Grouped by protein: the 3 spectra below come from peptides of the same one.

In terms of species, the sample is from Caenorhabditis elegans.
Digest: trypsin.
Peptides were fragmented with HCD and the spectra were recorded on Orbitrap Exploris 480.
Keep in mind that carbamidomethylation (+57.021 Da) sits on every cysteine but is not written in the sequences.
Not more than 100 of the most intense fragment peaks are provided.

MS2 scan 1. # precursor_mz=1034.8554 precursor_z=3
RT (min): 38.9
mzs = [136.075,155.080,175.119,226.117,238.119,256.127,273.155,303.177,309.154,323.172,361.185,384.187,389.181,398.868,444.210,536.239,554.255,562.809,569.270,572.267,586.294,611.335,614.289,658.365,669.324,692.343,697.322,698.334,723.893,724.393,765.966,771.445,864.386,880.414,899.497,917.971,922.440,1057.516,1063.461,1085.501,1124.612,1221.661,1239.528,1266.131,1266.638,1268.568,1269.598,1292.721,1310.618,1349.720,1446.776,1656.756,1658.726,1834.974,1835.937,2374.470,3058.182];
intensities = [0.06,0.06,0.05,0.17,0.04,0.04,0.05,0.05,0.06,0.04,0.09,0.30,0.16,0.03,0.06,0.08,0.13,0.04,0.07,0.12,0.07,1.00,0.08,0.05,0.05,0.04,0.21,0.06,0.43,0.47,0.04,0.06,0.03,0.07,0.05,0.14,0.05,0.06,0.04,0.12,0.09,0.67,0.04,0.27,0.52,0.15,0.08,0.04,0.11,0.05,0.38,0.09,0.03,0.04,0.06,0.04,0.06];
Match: STPSAQPPNPYQPAGYPGAPPQQLQQVQR [high]
Fragment ions: 175.119 y1; 303.177 y2; 658.365 y5; 771.445 y6; 899.497 y7; 1124.612 y9; 562.809 y9^2; 1221.661 y10; 611.335 y10^2; 1292.721 y11; 1349.720 y12; 1446.776 y13; 723.893 y13^2; 1834.974 y17; 917.971 y17^2; 1266.131 y23^2; 444.210 b5; 572.267 b6; 669.324 b7; 880.414 b9; 1268.568 b12; 1656.756 b16; 554.255 b6-H2O; 155.080 int PG; 226.117 int QP; 238.119 int PSA-H2O; 256.127 int PSA; 309.154 int PPN; 323.172 int QPP; 384.187 int PSAQ; 389.181 int PYQ; 569.270 int PPNPY; 614.289 int PYQPAG; 136.075 immonium Y; 724.393 y13^2 iso1; 1266.638 y23^2 iso1

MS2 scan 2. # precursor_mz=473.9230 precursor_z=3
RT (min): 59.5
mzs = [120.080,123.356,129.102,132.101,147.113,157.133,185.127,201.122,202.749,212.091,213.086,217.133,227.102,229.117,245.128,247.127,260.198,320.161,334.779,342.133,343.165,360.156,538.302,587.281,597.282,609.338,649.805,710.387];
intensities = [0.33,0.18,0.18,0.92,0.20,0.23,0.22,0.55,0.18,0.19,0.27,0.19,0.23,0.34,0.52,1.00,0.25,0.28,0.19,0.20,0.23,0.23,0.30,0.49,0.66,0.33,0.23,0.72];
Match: LADPEALTAFMLK [high]
Fragment ions: 147.113 y1; 260.198 y2; 538.302 y4; 609.338 y5; 710.387 y6; 185.127 b2; 597.282 b6; 129.102 y1-H2O; 157.133 a2; 120.080 immonium F

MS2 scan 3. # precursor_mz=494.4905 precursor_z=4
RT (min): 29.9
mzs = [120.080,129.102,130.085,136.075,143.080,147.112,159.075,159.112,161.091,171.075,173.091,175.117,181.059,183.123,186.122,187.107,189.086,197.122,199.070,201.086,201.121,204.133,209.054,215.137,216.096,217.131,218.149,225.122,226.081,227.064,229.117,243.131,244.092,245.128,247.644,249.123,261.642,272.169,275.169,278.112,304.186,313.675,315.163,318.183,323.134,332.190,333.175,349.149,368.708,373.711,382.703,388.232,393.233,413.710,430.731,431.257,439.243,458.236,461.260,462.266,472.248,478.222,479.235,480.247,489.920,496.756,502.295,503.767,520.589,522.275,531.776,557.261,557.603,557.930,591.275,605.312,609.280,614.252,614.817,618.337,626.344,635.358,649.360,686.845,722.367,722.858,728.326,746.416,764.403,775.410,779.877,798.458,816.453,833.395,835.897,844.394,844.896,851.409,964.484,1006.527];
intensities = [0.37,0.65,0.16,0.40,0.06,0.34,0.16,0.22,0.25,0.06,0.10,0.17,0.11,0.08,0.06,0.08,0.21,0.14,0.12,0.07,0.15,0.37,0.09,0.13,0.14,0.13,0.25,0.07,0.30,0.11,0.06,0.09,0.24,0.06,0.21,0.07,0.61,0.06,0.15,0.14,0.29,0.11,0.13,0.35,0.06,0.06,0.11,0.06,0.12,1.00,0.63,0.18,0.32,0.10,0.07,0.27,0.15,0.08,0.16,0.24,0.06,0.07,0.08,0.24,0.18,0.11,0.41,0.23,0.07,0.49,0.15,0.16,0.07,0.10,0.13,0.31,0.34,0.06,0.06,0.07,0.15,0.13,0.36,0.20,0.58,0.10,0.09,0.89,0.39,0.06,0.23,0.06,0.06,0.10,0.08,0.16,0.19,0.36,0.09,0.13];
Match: TSVEDAYFAHLDHTGRR [high]
Fragment ions: 175.117 y1; 130.085 y3^3; 626.344 y5; 313.675 y5^2; 531.776 y9^2; 605.312 y10^2; 686.845 y11^2; 458.236 y11^3; 722.367 y12^2; 779.877 y13^2; 844.394 y14^2; 189.086 b2; 835.897 y14-NH3^2; 171.075 b2-H2O; 161.091 a2; 120.080 immonium F; 136.075 immonium Y; 844.896 y14^2 iso1

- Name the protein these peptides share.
  Protein transport protein Sec24C (sec-24.1, Q19371).

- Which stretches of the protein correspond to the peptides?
  STPSAQPPNPYQPAGYPGAPPQQLQQVQR (82-110), TSVEDAYFAHLDHTGRR (486-502), LADPEALTAFMLK (870-882).

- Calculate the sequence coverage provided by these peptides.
  5% coverage, from 59 of 1126 residues.